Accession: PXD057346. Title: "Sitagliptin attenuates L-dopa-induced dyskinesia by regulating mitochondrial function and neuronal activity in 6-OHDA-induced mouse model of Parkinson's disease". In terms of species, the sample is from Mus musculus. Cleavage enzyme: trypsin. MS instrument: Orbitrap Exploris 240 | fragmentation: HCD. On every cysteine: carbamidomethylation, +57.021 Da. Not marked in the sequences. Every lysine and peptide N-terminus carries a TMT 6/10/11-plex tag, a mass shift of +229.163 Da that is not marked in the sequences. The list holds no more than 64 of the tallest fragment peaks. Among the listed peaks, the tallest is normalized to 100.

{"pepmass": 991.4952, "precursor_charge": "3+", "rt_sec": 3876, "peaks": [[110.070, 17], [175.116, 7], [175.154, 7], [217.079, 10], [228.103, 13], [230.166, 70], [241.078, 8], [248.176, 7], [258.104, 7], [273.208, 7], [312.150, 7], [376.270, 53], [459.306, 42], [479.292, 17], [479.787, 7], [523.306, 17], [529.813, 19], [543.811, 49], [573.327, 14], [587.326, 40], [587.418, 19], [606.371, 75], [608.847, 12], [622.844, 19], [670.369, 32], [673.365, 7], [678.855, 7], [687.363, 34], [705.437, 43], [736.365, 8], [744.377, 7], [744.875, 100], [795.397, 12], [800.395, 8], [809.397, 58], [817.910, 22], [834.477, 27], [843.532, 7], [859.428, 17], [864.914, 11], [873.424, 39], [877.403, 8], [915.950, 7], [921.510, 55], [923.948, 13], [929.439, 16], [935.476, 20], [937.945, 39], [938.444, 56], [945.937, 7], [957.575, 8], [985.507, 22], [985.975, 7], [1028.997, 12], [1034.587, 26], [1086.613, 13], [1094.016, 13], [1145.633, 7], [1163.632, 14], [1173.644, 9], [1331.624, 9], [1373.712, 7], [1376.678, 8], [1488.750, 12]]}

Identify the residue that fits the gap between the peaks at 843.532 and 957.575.
A gap of 114.043 fits asparagine (N), residue mass 114.043.

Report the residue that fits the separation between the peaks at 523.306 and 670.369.
The gap amounts to 147.063; the matching residue is phenylalanine (F) at residue mass 147.068.

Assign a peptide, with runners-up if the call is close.
KQQNESAEDEQELSEVFM[+15.9949]K (confident, 99%)

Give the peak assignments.
- 217.079: int ES
- 230.166: intact tag
- 258.104: int EQ
- 376.270: y1+
- 459.306: y2-CH4SO+
- 479.292: b4++
- 523.306: y2+
- 543.811: b5++
- 587.326: b6++
- 587.418: b1+
- 606.371: y3-CH4SO+
- 622.844: b7++
- 670.369: y3+
- 678.855: b8-NH3++
- 687.363: b8++
- 705.437: y4-CH4SO+
- 736.365: b9-NH3++
- 744.875: b9++
- 809.397: b10++
- 834.477: y5-CH4SO+
- 843.532: b3+
- 873.424: b11++
- 921.510: y6-CH4SO+
- 929.439: b12-NH3++
- 937.945: b12++
- 938.444: b12++ 13C
- 957.575: b4+
- 985.507: y6+
- 985.975: b13-NH3++
- 1028.997: b14-H2O++
- 1034.587: y7-CH4SO+
- 1086.613: b5+
- 1094.016: b15-NH3++
- 1163.632: y8-CH4SO+
- 1173.644: b6+
- 1373.712: b8+
- 1488.750: b9+